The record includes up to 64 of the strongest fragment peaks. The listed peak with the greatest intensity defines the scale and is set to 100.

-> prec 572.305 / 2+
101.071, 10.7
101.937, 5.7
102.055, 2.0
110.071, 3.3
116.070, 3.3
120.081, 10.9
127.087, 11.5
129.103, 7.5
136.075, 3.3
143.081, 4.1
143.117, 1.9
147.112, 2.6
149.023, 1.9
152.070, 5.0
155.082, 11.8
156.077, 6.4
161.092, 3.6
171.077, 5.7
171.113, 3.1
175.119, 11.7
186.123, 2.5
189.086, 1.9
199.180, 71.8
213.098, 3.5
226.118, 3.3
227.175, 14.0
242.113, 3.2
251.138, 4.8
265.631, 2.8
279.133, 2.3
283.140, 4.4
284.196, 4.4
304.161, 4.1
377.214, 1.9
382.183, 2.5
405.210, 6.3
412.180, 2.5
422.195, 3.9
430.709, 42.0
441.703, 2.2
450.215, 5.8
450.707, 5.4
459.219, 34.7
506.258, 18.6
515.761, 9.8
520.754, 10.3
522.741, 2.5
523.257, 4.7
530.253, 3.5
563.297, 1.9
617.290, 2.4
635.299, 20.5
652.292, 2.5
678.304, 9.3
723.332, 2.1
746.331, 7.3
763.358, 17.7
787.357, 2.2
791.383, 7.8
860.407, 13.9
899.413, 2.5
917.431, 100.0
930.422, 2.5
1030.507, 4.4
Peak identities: {"y(1)": 175.119, "y(2)": 304.161, "y(3)": 405.210, "y(4)": 506.258, "y(5)": 635.299, "y(6)": 763.358, "y(6)++": 382.183, "y(7)": 860.407, "y(7)++": 430.709, "y(8)": 917.431, "y(8)++": 459.219, "y(9)": 1030.507, "y(9)++": 515.761, "b(2)": 227.175, "b(3)": 284.196, "y(5)-H2O": 617.290, "y(6)-NH3": 746.331, "y(7)-NH3++": 422.195, "y(8)-H2O": 899.413, "y(8)-H2O++": 450.215, "y(8)-NH3++": 450.707, "a(2)": 199.180, "precursor-H2O++": 563.297, "internal GP-CO": 127.087, "internal IG-CO": 143.117, "internal GP": 155.082, "internal IG": 171.113, "internal PQ": 226.118, "internal GPQ": 283.140, "internal GPQE": 412.180, "Q immonium": 101.071, "E immonium": 102.055}
Putative peptide: LIGPQETTER (99%)
Formula: C48H82N14O18
Theoretical neutral mass: 1142.5932 Da
Intensity explained: 77%
Measured neutral mass: 1142.595 Da
Order not fixed by the main ion series: none

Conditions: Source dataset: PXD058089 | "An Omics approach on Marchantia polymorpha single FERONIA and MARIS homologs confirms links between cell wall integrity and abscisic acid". Sample origin: Marchantia polymorpha. Sample conditions: run type: fraction series; material: thallus with rhizoids; pooled conditions: Tak-1, Tak-2, Mpfer-1, Mpmri-1; extract: strong cation exchange fractionation; fraction: SCX fraction 6. The proteins were cleaved with trypsin. Acquisition: HCD on Q Exactive Plus.